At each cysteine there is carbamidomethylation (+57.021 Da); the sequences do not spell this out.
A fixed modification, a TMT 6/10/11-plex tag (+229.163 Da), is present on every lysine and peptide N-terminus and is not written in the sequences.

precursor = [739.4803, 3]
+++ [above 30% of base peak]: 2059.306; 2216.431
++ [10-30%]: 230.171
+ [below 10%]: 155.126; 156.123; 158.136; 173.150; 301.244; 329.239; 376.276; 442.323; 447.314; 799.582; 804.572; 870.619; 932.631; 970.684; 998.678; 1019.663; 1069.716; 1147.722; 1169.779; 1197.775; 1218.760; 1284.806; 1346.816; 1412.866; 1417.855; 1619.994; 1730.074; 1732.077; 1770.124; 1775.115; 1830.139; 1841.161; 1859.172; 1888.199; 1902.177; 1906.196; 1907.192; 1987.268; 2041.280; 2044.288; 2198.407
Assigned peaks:
* 376.276 = y1 +K
* 447.314 = y2 +A
* 804.572 = y3 +K
* 932.631 = y4 +Q
* 1019.663 = y5 +S
* 1147.722 = y6 +Q
* 1218.760 = y7 +A
* 1346.816 = y8 +Q
* 1417.855 = y9 +A
* 1775.115 = y10 +K
* 1888.199 = y11 +L
* 329.239 = b1 +V
* 442.323 = b2 +L
* 799.582 = b3 +K
* 870.619 = b4 +A
* 998.678 = b5 +Q
* 1069.716 = b6 +A
* 1197.775 = b7 +Q
* 1284.806 = b8 +S
* 1412.866 = b9 +Q
* 1770.124 = b10 +K
* 1841.161 = b11 +A
* 301.244 = a1
* 970.684 = a5
* 1169.779 = a7
* 2216.431 = p
* 230.171 = whole tag
Top candidate: VLKAQAQSQKAK
Est. probability: 99%
Modified residues: only the fixed ones
Theoretical neutral mass: 2215.4188 Da
Precursor mass error: +0.1 ppm
Matched intensity: 64%
Bond coverage: 11 of 11
Protein match: Large ribosomal subunit protein eL34 (RPL34, P49207)
Position in protein: 106-117
Precursor neutral mass: 2215.419 Da
Order not shown by the fragments: none

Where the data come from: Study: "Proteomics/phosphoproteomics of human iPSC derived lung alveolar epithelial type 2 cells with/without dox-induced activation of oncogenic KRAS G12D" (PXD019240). The sample was taken from Homo sapiens. Digested with trypsin. Run on Q Exactive HF-X. Fragment peaks have been charge-reduced to 1+ wherever their charge could be determined.